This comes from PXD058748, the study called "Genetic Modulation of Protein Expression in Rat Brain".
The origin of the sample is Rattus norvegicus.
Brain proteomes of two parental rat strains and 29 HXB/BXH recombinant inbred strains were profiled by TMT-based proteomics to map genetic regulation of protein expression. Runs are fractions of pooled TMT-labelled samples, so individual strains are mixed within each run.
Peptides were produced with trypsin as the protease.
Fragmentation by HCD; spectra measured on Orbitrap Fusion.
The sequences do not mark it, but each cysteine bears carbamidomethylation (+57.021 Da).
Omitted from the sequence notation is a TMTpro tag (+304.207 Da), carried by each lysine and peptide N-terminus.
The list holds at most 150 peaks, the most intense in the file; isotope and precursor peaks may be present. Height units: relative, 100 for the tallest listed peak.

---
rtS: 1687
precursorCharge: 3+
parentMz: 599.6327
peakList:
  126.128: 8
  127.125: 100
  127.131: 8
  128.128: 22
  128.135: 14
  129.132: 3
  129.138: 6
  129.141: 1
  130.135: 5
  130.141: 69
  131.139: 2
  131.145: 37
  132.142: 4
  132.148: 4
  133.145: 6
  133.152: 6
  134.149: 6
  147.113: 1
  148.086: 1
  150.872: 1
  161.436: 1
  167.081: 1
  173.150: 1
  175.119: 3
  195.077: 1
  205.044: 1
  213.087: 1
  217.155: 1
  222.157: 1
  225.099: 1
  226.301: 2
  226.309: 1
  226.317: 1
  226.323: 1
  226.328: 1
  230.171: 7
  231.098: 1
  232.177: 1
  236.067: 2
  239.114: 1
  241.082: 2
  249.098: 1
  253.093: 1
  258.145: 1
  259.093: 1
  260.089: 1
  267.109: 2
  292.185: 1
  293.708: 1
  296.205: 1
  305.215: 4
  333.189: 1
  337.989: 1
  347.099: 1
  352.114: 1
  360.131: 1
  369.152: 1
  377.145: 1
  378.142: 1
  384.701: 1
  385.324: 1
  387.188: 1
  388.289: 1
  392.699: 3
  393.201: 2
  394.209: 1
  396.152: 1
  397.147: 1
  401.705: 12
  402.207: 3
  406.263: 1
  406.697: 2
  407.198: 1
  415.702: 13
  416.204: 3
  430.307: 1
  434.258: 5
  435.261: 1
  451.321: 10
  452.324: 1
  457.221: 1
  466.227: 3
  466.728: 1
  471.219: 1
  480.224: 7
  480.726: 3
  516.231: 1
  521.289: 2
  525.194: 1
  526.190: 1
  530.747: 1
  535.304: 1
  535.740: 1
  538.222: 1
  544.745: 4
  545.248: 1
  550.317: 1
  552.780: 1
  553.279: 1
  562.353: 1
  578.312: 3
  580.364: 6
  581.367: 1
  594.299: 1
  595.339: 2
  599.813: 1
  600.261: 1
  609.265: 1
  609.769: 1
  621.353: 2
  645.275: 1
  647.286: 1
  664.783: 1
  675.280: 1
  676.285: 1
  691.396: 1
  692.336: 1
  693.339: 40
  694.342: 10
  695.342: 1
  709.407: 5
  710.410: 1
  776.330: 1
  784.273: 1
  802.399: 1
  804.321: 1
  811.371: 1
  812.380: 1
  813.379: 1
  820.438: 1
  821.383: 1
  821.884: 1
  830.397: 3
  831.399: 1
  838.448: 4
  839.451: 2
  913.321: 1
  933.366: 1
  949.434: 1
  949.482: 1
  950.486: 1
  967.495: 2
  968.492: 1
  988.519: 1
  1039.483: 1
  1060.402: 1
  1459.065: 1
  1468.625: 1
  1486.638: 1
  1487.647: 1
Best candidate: ESGDHEEEEK
Confidence in the match: 99%
Elemental formula: C62[13C]14H119N15[15N]4O30 | Precursor mass error: +2.3 ppm | Backbone bonds with an ion: 9 of 9 | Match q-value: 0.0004 | Taxon: Rattus norvegicus | Neutral mass: 1795.876 Da | Stretches of unproven order: none
Matched peaks:
126.13 → reporter ion
127.13 → reporter ion
127.13 → reporter ion
128.13 → reporter ion
128.14 → reporter ion
129.13 → reporter ion
129.14 → reporter ion
129.14 → reporter ion
130.14 → reporter ion
130.14 → reporter ion
131.14 → reporter ion
131.15 → reporter ion
132.14 → reporter ion
132.15 → reporter ion
133.15 → reporter ion
133.15 → reporter ion
134.15 → reporter ion
225.10 → int. DH-CO
231.10 → int. EE-CO
239.11 → int. HE-CO
241.08 → int. EE-H2O
249.10 → int. HE-H2O
253.09 → int. DH
259.09 → int. EE
260.09 → int. SGD
267.11 → int. HE
305.22 → tag ion
378.14 → int. HEE-H2O
396.15 → int. HEE
397.15 → int. SGDH
406.26 → a1
406.70 → b5-H2O²⁺
407.20 → y7³⁺
415.70 → b5²⁺
416.20 → b5²⁺ iso1
434.26 → b1
435.26 → b1 iso1
451.32 → y1
452.32 → y1 iso1
471.22 → b6-H2O²⁺
480.22 → b6²⁺
480.73 → b6²⁺ iso1
521.29 → b2
525.19 → int. HEEE
535.74 → b7-H2O²⁺
544.75 → b7²⁺
545.25 → b7²⁺ iso1
550.32 → a3
552.78 → y6²⁺
553.28 → y6²⁺ iso1
562.35 → y2-H2O
578.31 → b3
580.36 → y2
581.37 → y2 iso1
609.27 → b8²⁺
609.77 → b8²⁺ iso1
664.78 → b9-H2O²⁺
691.40 → y3-H2O
693.34 → b4
694.34 → b4 iso1
695.34 → b4 iso2
709.41 → y3
710.41 → y3 iso1
802.40 → a5
812.38 → b5-H2O
813.38 → b5-H2O iso1
820.44 → y4-H2O
830.40 → b5
831.40 → b5 iso1
838.45 → y4
839.45 → y4 iso1
949.48 → y5-H2O
950.49 → y5-H2O iso1
967.50 → y5
968.49 → y5 iso1